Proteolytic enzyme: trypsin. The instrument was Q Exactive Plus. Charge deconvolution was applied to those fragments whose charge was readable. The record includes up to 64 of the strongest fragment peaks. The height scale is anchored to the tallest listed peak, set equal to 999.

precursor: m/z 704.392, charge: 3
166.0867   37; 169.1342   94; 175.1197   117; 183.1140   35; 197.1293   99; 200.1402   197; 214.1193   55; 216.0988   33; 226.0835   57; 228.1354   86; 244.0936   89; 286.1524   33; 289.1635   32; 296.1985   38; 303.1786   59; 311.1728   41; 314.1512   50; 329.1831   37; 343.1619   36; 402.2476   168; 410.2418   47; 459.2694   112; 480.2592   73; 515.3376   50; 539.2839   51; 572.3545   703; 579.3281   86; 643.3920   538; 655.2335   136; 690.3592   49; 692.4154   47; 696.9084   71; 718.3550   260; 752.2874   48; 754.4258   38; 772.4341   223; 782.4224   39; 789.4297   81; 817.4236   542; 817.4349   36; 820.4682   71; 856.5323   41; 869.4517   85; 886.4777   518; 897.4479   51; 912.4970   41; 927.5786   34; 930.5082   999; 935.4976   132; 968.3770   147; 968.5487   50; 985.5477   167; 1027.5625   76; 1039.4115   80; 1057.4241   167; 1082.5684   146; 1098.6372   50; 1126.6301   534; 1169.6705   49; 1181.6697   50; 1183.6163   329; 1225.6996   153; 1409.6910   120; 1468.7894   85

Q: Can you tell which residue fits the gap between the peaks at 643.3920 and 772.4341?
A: The residue matching the gap of 129.0421 is glutamate (E), residue mass 129.0426.

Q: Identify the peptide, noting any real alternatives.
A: [-17.0265]-QVLEQHVLPVVNEAGLVQR (prob. 0.99)

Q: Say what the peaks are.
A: {"b8": 930.5082, "y5": 572.3545, "b7": 817.4236, "y6": 643.3920, "b10": 1126.6301, "y8": 886.4777, "b6": 718.3550, "y7": 772.4341, "internal VQ-CO": 200.1402, "y3": 402.2476, "y9": 985.5477, "b11": 1225.6996, "y1": 175.1197, "internal PV": 197.1293, "internal PV-CO": 169.1342, "internal NE": 244.0936, "internal VQ": 228.1354, "b13": 1468.7894, "y8-NH3": 869.4517, "a7": 789.4297, "b9": 1027.5625, "y2": 303.1786, "internal NE-H2O": 226.0835, "internal VN": 214.1193, "internal PVVNE": 539.2839, "y4": 515.3376, "a10": 1098.6372, "y11": 1181.6697, "a6": 690.3592, "internal PVVN": 410.2418, "b8-H2O": 912.4970, "a3": 296.1985, "y7-H2O": 754.4258, "internal VNE": 343.1619, "a2": 183.1140, "internal NE-CO": 216.0988, "y2-NH3": 286.1524}

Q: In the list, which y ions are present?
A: y1, y2, y3, y4, y5, y6, y7, y8, y9 and y11.

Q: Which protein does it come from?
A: SEC-C domain-containing protein (HWQ14_16325, A0A7H8UI14), residues 825 to 843.